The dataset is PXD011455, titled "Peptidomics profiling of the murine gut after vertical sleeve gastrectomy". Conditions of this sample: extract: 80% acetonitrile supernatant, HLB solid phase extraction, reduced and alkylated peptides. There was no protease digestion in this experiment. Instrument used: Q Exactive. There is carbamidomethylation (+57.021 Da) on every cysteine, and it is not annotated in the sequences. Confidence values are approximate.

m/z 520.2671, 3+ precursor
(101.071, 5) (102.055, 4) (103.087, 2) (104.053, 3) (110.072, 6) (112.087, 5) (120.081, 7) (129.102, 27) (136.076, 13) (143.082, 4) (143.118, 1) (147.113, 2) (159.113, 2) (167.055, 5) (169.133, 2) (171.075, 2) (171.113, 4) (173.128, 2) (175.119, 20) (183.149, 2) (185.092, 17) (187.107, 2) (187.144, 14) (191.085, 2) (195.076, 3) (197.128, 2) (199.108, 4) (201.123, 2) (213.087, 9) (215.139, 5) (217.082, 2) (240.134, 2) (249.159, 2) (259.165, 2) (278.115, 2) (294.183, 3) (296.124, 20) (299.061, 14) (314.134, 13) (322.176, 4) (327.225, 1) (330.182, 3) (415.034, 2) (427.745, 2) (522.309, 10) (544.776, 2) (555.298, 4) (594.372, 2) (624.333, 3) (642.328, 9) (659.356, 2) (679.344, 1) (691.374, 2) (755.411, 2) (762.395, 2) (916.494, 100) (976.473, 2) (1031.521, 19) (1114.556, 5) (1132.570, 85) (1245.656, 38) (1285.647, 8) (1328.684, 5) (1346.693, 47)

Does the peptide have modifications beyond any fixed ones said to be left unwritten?
No, none to report.

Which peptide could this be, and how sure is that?
1. DPTITDGSLSGPSRR (0.99)

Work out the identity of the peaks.
R-NH3 immonium = 112.087; PT-CO internal = 171.113; SL-CO internal = 173.128; y1 = 175.119; a2 = 185.092; TI-CO internal = 187.144; b2-H2O = 195.076; TI-H2O internal = 197.128; PT internal = 199.108; SL internal = 201.123; b2 = 213.087; TI internal = 215.139; TD internal = 217.082; b3-H2O = 296.124; b3 = 314.134; y6++ = 330.182; y5-NH3 = 555.298; y6-NH3 = 642.328; y6 = 659.356; y7-NH3 = 755.411; y9 = 916.494; y10 = 1031.521; y11-H2O = 1114.556; y11 = 1132.570; y12 = 1245.656; y13-H2O = 1328.684; y13 = 1346.693

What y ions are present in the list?
y1, y6, y9, y10, y11, y12 and y13.

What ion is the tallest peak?
m/z 916.494 corresponds to y9, i.e. the last 9 residues (GSLSGPSRR), charge 1+.

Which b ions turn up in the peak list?
b2 and b3.